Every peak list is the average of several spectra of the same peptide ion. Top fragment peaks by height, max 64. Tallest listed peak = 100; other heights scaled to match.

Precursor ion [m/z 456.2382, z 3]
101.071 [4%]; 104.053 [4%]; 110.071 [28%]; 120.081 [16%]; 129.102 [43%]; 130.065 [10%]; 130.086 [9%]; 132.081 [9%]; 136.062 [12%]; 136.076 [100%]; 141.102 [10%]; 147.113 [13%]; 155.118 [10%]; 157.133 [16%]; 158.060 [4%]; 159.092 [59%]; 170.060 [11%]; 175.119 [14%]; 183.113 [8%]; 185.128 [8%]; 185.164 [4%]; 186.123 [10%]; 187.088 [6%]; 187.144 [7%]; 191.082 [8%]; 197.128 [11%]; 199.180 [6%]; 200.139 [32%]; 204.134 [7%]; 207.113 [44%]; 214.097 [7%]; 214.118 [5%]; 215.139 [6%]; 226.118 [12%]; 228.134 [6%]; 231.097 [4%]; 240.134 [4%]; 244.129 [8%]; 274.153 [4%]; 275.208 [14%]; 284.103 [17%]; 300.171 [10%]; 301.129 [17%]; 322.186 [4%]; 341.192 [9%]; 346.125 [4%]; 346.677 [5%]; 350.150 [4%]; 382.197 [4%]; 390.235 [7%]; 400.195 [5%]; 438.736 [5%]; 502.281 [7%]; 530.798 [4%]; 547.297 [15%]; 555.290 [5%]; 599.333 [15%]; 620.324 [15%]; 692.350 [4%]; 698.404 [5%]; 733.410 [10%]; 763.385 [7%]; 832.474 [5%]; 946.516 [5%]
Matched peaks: 147.113 [y1], 275.208 [y2], 390.235 [y3], 620.324 [y5], 733.410 [y6], 832.474 [y7], 946.516 [y8], 129.102 [y1-H2O], 130.086 [y1-NH3], 207.113 [a2], 346.125 [internal-TED], 400.195 [internal-WNV], 136.076 [Y immonium], 159.092 [W immonium]
Interpretation: AYWNVLTEDKK
Conf.: 0.99
Could also be: nothing close
Mods: none; Chemical formula: C63H95N15O19; Share of listed intensity explained: 43%

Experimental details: The sample derives from Escherichia coli. Precursor fragmentation: HCD.